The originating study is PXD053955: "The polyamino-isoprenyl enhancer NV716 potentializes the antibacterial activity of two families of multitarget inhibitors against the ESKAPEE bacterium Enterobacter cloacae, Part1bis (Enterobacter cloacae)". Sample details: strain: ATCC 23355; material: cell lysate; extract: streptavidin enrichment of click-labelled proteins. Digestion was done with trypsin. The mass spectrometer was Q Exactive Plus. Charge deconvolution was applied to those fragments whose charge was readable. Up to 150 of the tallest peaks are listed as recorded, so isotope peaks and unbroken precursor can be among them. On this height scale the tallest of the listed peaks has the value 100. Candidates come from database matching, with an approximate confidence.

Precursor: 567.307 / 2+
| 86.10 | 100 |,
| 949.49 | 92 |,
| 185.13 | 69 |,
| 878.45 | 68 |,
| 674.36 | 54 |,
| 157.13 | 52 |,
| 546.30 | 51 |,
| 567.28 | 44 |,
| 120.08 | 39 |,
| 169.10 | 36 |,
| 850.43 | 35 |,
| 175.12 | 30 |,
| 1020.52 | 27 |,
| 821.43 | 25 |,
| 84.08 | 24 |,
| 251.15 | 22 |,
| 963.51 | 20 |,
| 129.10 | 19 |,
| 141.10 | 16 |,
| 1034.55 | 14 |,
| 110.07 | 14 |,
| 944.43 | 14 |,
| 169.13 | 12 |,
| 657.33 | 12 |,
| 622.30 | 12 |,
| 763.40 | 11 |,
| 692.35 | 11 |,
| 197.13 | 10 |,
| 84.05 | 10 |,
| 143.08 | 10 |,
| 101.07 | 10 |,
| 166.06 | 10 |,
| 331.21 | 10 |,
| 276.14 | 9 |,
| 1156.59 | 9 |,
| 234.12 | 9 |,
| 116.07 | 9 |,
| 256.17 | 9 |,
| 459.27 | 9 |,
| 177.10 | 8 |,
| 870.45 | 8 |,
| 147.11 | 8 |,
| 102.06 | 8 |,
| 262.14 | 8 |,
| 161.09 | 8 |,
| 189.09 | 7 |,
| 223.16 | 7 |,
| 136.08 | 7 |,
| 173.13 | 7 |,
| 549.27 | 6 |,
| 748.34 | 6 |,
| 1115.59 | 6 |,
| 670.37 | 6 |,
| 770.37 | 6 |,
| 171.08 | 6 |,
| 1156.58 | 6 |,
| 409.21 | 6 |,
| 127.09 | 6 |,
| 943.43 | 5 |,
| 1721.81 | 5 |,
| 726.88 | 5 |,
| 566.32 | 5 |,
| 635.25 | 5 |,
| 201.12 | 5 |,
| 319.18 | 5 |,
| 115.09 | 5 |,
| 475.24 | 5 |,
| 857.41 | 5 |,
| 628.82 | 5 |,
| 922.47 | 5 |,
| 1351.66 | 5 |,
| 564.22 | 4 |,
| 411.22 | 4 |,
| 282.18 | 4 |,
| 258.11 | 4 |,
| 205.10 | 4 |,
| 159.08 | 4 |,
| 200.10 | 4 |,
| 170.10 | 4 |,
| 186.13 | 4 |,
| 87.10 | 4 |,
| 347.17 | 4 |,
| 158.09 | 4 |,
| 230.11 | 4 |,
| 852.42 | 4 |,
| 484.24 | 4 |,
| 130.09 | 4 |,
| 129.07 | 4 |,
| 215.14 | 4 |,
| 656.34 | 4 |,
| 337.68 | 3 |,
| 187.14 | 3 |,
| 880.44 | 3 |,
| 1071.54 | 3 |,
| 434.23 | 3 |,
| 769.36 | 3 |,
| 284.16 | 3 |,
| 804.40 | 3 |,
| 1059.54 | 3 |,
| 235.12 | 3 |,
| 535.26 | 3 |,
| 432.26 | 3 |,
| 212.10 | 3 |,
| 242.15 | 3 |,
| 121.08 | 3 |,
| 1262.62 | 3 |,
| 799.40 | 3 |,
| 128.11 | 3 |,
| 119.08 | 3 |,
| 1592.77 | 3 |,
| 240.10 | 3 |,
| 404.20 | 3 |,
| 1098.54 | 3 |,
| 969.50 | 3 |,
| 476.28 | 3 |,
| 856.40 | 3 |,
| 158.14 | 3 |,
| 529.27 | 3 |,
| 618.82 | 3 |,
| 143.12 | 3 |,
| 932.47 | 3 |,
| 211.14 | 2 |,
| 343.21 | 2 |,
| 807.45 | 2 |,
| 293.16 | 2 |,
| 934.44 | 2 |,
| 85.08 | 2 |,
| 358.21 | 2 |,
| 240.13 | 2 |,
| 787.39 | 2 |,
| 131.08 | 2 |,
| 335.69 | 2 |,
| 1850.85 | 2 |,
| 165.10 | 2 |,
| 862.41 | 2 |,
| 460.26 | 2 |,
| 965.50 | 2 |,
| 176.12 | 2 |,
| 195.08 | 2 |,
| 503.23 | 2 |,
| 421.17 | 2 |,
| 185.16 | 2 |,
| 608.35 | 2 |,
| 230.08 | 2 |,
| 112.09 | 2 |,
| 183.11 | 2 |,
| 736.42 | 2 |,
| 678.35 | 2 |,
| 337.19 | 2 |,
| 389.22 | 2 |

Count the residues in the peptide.
It has 11 residues.

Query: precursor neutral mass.
Multiplying (m/z − 1.00728) by 2 gives a neutral mass of 1132.599 Da.

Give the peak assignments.
84.05 = Imm-Q-NH3 | 86.10 = Imm-L/I | 87.10 = Imm-L/I iso1 | 101.07 = Imm-Q | 112.09 = Imm-R-NH3 | 115.09 = internal-AA-CO | 120.08 = Imm-F | 121.08 = Imm-F iso1 | 129.07 = internal-AG | 143.08 = internal-AA | 157.13 = a2 | 158.09 = y1-NH3 | 158.14 = a2 iso1 | 175.12 = y1 | 176.12 = y1 iso1 | 177.10 = internal-GF-CO | 185.13 = b2 | 186.13 = b2 iso1 | 200.10 = internal-AAG | 205.10 = internal-GF | 256.17 = b3 | 276.14 = internal-FQ | 331.21 = y3 | 337.68 = y6++ | 347.17 = internal-AAGF | 404.20 = internal-AGFQ | 411.22 = y7++ | 432.26 = a5 | 459.27 = y4 | 460.26 = b5 | 475.24 = y9++ | 529.27 = y5-NH3 | 546.30 = y5 | 656.34 = y6-H2O | 657.33 = b7-H2O | 674.36 = y6 | 804.40 = y7-NH3 | 821.43 = y7 | 878.45 = y8 | 932.47 = y9-NH3 | 949.49 = y9 | 1020.52 = y10

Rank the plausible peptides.
1. LAAGFQSQGVR 99%

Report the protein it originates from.
O-succinylbenzoate--CoA ligase (menE, A0A7H8UEW6), residues 40 to 50.

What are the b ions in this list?
b2, b3 and b5.